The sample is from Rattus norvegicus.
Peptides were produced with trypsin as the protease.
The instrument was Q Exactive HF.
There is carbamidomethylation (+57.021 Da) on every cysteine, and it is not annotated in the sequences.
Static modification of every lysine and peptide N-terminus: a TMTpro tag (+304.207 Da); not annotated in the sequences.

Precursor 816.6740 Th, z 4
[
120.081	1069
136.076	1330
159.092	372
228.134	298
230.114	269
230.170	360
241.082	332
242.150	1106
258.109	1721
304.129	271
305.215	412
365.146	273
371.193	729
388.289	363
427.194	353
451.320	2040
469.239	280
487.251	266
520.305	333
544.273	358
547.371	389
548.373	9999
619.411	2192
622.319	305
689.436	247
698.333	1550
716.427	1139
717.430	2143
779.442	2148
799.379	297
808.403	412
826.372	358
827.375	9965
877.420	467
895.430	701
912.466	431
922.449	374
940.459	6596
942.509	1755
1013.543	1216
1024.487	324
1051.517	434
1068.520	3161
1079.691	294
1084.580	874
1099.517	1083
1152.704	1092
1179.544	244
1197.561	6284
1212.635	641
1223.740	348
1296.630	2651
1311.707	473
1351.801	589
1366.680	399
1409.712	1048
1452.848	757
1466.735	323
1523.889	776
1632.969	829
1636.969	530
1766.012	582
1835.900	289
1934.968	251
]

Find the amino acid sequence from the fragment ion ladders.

Precursor m/z = 816.6740, charge = 4+, neutral mass = 3262.667 Da.

y-ion series, C-terminus onward, starting at 19.018 (water plus a proton):
y1 451.320: +432.302 = K(+304.21)
y2 548.373: +97.053 = P
y3 619.411: +71.038 = A
y4 779.442: +160.031 = C(+57.02)
y5 942.509: +163.067 = Y
y6 1013.543: +71.034 = A
y7 1084.580: +71.037 = A
y8 1212.635: +128.055 = Q
y9 1311.707: +99.072 = V
From the final y ion to the whole peptide (MH+): 1951.97 = a stretch that the mass alone does not identify

b ladder from the N-terminus, baseline proton = 1.007:
b ion 698.333: +697.326 = a stretch that the mass alone does not identify
b ion 827.375: +129.042 = E
b ion 940.459: +113.084 = L/I
b ion 1068.520: +128.061 = Q
b ion 1197.561: +129.041 = E
b ion 1296.630: +99.069 = V
b ion 1409.712: +113.082 = L/I
b ion 1466.735: +57.023 = G

Between the cleavages of b 1466.735 and y 1311.707, by the precursor mass: 486.24 = a stretch that the mass alone does not identify

Reading, N- to C-terminus: <gap 697.326>ELQEVLG<gap 486.24>VQAAYCAPK (unresolved stretches are given as masses). L stands for leucine or isoleucine, which have the same mass.

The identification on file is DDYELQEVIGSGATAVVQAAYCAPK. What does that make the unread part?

697.326 = [TMTpro]-DDY (calculated 697.324)
486.24 = SGATAV (calculated 486.244)
Its calculated mass is 3262.668 Da, and the precursor gives 3262.667.

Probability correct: 0.99
Peak identities: 451.32 -> y1, 548.37 -> y2, 619.41 -> y3, 779.44 -> y4, 942.51 -> y5, 1013.54 -> y6, 1084.58 -> y7, 1212.64 -> y8, 1311.71 -> y9, 698.33 -> b3, 827.38 -> b4, 940.46 -> b5, 1068.52 -> b6, 1197.56 -> b7, 1296.63 -> b8, 1409.71 -> b9, 1466.74 -> b10, 922.45 -> b5-H2O, 1179.54 -> b7-H2O, 1835.90 -> b15-H2O, 1934.97 -> b16-H2O, 799.38 -> a4, 912.47 -> a5, 228.13 -> int(VQ), 230.11 -> int(GAT), 242.15 -> int(LQ), 258.11 -> int(QE), 371.19 -> int(ELQ), 136.08 -> imm(Y), 305.22 -> whole tag